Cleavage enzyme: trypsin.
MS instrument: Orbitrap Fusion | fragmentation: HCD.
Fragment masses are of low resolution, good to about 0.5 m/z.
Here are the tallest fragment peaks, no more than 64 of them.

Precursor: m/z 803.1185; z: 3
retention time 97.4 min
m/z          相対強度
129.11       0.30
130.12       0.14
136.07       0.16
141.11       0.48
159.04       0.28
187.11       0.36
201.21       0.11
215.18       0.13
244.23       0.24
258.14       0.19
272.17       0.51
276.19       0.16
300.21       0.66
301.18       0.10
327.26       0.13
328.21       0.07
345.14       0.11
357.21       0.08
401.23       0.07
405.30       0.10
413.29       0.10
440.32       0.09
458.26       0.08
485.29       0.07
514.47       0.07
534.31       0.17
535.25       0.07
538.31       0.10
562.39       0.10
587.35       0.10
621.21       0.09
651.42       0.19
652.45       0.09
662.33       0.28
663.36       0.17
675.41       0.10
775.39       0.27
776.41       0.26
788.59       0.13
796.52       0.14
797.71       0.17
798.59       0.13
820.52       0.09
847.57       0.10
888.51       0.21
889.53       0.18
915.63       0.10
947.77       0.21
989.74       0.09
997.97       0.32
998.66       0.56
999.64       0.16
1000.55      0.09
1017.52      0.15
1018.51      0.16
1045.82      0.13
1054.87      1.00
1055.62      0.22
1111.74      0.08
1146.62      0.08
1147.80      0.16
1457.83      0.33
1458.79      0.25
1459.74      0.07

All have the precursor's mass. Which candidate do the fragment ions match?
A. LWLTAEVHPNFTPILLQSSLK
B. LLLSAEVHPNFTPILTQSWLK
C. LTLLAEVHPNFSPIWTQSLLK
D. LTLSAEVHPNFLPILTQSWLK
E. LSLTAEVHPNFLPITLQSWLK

Candidate A.

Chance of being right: 0.99
Ion assignments: 129.11 is y1-H2O; 159.04 is W immonium; 272.17 is a2; 300.21 is b2; 413.29 is b3; 514.47 is b4; 562.39 is y5; 675.41 is y6; 788.59 is y7; 847.57 is y15 2+; 947.77 is y17 2+; 997.97 is y18 2+; 998.66 is y9; 999.64 is y9 13C; 1045.82 is y19-H2O 2+; 1054.87 is y19 2+; 1147.80 is y20 2+; 1457.83 is y13; 1458.79 is y13 13C